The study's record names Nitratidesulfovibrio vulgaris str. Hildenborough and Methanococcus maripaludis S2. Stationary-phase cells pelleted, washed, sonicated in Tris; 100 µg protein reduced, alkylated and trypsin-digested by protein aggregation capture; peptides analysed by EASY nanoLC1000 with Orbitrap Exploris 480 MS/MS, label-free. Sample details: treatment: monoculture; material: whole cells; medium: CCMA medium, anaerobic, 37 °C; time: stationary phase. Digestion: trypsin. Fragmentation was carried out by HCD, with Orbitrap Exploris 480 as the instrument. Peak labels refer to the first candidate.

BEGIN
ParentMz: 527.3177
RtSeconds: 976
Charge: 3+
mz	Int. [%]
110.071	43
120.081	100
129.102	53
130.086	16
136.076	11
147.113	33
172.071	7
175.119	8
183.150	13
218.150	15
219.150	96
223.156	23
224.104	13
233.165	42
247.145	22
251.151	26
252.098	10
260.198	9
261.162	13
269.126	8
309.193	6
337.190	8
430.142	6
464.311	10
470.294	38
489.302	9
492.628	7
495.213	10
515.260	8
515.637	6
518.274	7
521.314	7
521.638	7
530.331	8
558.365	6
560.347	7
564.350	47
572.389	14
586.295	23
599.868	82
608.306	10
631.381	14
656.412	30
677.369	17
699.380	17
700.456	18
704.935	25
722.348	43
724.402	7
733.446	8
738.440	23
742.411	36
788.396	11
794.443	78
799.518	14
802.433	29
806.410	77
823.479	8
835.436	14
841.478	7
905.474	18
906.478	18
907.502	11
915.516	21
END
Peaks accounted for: 172.071 -> b2, 175.119 -> y1, 252.098 -> b3-17, 269.126 -> b3, 464.311 -> y8^2, 470.294 -> y13^3, 489.302 -> y14^3, 521.314 -> precursor-18^3, 521.638 -> precursor-17^3, 564.350 -> y10^2, 572.389 -> y5, 599.868 -> y11^2, 656.412 -> y12^2, 700.456 -> y6, 704.935 -> y13^2, 733.446 -> y14^2, 799.518 -> y7
Top hit: NGPLAAEKVQGVKIR, near certain, 99%
Calculated monoisotopic mass: 1578.9206 Da
Precursor mass error: +6.8 ppm
Bonds covered: 10 of 14
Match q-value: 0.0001
Protein: Elongation factor 2 (fusA, Q6LXI2)
Residues: 577-591
Organism: Methanococcus maripaludis
Order not fixed by the main ion series: A6-E7, G11-I14
Further peaks fit a co-eluting peptide: HLEDLNIAK, 2+, precursor 526.79. Ions: 147.113 -> y1, 218.150 -> y2, 251.151 -> b2, 558.365 -> y5, 608.306 -> b5, 722.348 -> b6, 802.433 -> y7, 835.436 -> b7, 915.516 -> y8